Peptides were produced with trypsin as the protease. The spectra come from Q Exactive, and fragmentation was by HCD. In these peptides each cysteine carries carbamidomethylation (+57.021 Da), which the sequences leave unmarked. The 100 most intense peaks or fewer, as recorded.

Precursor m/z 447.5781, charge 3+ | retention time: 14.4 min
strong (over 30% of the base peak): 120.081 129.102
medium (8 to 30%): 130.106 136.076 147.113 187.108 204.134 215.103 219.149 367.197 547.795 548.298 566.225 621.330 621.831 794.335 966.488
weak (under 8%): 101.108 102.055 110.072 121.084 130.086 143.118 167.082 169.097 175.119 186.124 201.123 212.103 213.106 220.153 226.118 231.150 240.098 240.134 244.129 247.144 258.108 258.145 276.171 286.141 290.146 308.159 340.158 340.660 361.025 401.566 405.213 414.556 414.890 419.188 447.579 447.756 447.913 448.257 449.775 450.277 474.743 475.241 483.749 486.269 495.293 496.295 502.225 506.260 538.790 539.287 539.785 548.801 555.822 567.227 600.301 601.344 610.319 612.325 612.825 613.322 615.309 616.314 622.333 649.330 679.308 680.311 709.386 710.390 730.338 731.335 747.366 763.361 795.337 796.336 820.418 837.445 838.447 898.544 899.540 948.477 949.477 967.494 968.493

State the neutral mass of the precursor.
1339.712 Da; that is (m/z − 1.00728) times 3.

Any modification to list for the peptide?
No, none to report.

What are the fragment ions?
101.108 = Imm-K | 102.055 = Imm-E | 120.081 = Imm-F | 121.084 = Imm-F M+1 | 129.102 = y1-H2O | 130.086 = y1-NH3 | 130.106 = y1-H2O M+1 | 136.076 = Imm-Y | 147.113 = y1 | 186.124 = y2-H2O | 187.108 = y2-NH3 | 204.134 = y2 | 215.103 = internal VD | 219.149 = a2 | 220.153 = a2 M+1 | 240.098 = internal EQ-H2O | 240.134 = internal KE-H2O | 244.129 = b4-NH3²⁺ | 247.144 = b2 | 258.108 = internal EQ | 258.145 = internal KE | 276.171 = internal FK | 308.159 = b5-NH3²⁺ | 367.197 = y3 | 405.213 = internal FKE | 414.556 = y10³⁺ | 414.890 = y10³⁺ M+1 | 447.579 = p³⁺ | 447.913 = p³⁺ M+1 | 474.743 = y8-H2O²⁺ | 475.241 = y8-H2O²⁺ M+1 | 483.749 = y8²⁺ | 486.269 = b4-H2O | 495.293 = y4 | 496.295 = y4 M+1 | 506.260 = internal VDKY | 538.790 = y9-H2O²⁺ | 539.287 = y9-NH3²⁺ | 539.785 = y9-NH3²⁺ M+1 | 547.795 = y9²⁺ | 548.298 = y9²⁺ M+1 | 548.801 = y9²⁺ M+2 | 610.319 = y5 | 612.325 = y10-H2O²⁺ | 615.309 = b5-NH3 | 616.314 = b5-NH3 M+1 | 621.330 = y10²⁺ | 621.831 = y10²⁺ M+1 | 622.333 = y10²⁺ M+2 | 709.386 = y6 | 710.390 = y6 M+1 | 820.418 = y7-NH3 | 837.445 = y7 | 838.447 = y7 M+1 | 948.477 = y8-H2O | 966.488 = y8 | 967.494 = y8 M+1 | 968.493 = y8 M+2

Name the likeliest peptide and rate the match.
VFKEQVDKYGK
Match probability: 99%